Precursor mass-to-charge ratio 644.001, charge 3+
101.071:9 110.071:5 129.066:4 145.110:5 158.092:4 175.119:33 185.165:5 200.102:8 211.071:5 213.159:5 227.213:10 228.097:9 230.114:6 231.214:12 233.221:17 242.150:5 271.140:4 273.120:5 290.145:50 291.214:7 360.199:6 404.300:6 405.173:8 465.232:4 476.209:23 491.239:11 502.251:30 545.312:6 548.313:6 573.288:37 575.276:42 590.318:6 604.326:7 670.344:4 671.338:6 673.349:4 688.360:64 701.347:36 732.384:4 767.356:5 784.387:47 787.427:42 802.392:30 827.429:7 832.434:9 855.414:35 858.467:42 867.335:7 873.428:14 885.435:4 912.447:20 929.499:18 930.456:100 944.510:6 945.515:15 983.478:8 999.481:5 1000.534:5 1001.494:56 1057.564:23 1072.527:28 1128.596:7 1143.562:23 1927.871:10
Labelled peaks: {"175.119": "y1 +R", "290.145": "y2 +D", "405.173": "y3 +D", "476.209": "y4 +A", "575.276": "y5 +V", "688.360": "y6 +L", "787.427": "y7 +V", "858.467": "y8 +A", "929.499": "y9 +A", "1000.534": "y10 +A", "1057.564": "y11 +G", "1128.596": "y12 +A", "502.251": "b3 +[+144.1021]-GWN", "573.288": "b4 +A", "701.347": "b5 +Q", "802.392": "b6 +T", "873.428": "b7 +A", "930.456": "b8 +G", "1001.494": "b9 +A", "1072.527": "b10 +A", "1143.562": "b11 +A", "158.092": "y1-NH3", "273.120": "y2-NH3", "670.344": "y6-H2O", "671.338": "y6-NH3", "784.387": "b6-H2O", "855.414": "b7-H2O", "912.447": "b8-H2O", "983.478": "b9-H2O", "673.349": "a5", "129.066": "int AG", "185.165": "int VL-CO", "200.102": "int AQ", "213.159": "int VL", "230.114": "int QT", "242.150": "int AAV", "271.140": "int AGAA", "101.071": "immonium Q", "145.110": "cleaved tag"}
Proposed peptide: [+144.1021]-GWNAQTAGAAAVLVADDR
Confidence in the match: 99%
Close rivals: none close
Calculated mass: 1928.9826 Da; Intensity explained: 83%; Neutral mass: 1928.981 Da; Stretches of unproven order: G1-N3

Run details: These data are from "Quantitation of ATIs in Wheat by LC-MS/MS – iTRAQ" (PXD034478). The study covers Triticum aestivum and Triticum turgidum subsp. durum. The sample: material: wholemeal flour (grain); extract: total extractable protein (50% 1-propanol, Tris-HCl, DTT), tryptic peptides; itraq mix: control cultivar (114, 116) and ATI-silenced line (115, 117). The protease here was trypsin. Acquired on Q Exactive HF.